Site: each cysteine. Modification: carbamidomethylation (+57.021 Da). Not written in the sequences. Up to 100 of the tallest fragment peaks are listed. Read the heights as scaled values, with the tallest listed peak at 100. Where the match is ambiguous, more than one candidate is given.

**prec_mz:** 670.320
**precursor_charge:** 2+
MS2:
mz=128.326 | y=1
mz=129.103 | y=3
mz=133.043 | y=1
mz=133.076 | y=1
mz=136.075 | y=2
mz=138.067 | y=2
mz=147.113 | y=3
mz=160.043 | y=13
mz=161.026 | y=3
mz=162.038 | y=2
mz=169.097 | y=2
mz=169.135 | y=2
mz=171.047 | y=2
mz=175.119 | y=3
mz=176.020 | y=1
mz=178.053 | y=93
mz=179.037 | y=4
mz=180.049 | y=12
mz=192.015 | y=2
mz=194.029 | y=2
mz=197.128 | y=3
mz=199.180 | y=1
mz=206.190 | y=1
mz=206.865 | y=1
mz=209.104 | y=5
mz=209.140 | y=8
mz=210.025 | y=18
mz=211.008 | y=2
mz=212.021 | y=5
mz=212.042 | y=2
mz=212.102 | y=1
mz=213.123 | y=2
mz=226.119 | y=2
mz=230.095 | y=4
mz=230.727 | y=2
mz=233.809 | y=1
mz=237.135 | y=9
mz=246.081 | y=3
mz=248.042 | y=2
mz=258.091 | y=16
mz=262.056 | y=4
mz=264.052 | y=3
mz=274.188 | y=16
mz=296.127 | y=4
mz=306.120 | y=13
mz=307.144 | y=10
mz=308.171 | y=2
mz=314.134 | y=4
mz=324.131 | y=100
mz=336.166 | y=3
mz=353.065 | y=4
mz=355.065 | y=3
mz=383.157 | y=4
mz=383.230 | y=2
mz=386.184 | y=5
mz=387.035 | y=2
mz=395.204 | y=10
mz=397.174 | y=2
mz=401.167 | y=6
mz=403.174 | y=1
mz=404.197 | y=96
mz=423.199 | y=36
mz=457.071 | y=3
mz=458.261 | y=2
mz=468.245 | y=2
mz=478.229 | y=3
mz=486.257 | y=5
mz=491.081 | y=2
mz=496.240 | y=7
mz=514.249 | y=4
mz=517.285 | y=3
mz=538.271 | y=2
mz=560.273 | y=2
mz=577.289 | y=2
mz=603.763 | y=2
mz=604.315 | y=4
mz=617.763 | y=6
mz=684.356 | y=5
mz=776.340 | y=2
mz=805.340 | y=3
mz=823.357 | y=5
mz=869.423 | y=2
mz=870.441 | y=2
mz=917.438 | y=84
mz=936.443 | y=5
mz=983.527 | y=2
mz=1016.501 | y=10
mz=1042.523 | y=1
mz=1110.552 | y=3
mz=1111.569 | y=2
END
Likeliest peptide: DAHVPSESIPCK
Estimated confidence: 99%
PTMs: only the fixed ones
Bond coverage: 8 of 11
Protein: Ligand dependent nuclear receptor corepressor (Lcor, A0A571BF12)
Location: 1110-1121
Organism: Mus musculus
Residues whose order the peaks leave open: D1-A2, P5-E7
Labelled peaks:
mz,ion
129.103,y1-H2O+
133.043,immonium C(cam)
147.113,y1+
169.135,VP-CO internal
197.128,VP internal
209.104,AH internal
209.140,HV-CO internal
230.095,PC-CO internal
237.135,HV internal
258.091,PC internal
296.127,PSE-H2O internal
306.120,b3-H2O+
307.144,y2+
308.171,AHV internal
314.134,PSE internal
324.131,b3+
386.184,y3-H2O+
395.204,a4+
401.167,PSES internal
403.174,b8-H2O++
404.197,y3+
423.199,b4+
514.249,PSESI internal
517.285,y4+
577.289,y10++
604.315,y5+
823.357,b8+
917.438,y8+
936.443,b9+
1016.501,y9+

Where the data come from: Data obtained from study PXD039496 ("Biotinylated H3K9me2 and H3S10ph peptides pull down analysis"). The sample under study is from Mus musculus. Recorded for this sample: strain: EGFP-SSC cell line; material: spermatogonial stem cell lysate; treatment: H3K9me2 peptide bait; time: 48 h differentiation co-culture; extract: biotin-streptavidin peptide pull-down, on-bead digest. Enzyme used for proteolysis: trypsin. The peptides were measured on Orbitrap Fusion Lumos. Where isotope peaks gave a fragment's charge, it was converted to its singly charged m/z.